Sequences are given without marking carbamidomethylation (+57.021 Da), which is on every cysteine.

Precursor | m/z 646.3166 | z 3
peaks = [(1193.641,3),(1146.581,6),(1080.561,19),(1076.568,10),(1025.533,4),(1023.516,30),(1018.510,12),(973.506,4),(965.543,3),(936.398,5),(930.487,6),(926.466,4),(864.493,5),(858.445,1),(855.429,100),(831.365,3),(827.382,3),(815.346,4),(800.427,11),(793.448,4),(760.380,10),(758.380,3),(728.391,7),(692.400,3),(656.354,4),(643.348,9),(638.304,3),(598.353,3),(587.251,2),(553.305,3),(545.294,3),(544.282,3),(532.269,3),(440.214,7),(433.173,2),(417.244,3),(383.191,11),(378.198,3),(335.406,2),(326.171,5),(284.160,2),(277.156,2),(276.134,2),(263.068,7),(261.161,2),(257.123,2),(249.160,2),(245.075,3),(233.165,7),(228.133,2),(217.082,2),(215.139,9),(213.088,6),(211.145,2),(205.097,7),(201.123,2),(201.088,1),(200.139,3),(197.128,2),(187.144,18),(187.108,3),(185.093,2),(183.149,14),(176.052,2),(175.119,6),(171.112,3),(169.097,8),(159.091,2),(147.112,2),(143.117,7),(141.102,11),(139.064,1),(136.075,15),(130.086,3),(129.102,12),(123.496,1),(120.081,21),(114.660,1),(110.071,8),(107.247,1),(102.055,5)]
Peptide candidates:
1. N[Deamidated]M[Oxidation]IGPGIDVPAPDVNTGPR (confidence 0.98)
Modified residues: deamidation on N1 and oxidation on M2 | Formula: C82H133N23O29S | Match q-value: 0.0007 | Organism: Drosophila melanogaster | Observed mass: 1935.928 Da
Peak assignments:
y8: 855.43
y10: 1023.52
b11-CH4SO: 1018.51
int(PGID): 383.19
y6: 643.35
b2: 263.07
y1: 175.12
y9: 926.47
b8: 815.35
y7: 758.38
y5: 544.28
b6: 587.25
b4: 433.17

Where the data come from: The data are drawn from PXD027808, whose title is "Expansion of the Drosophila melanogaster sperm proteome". In terms of species, the sample is from Drosophila melanogaster. The sample: strain: w1118; material: sperm from seminal vesicles; time: 7 days old; medium: cornmeal medium. For digestion, trypsin was used. Mass spectrometer: Q Exactive.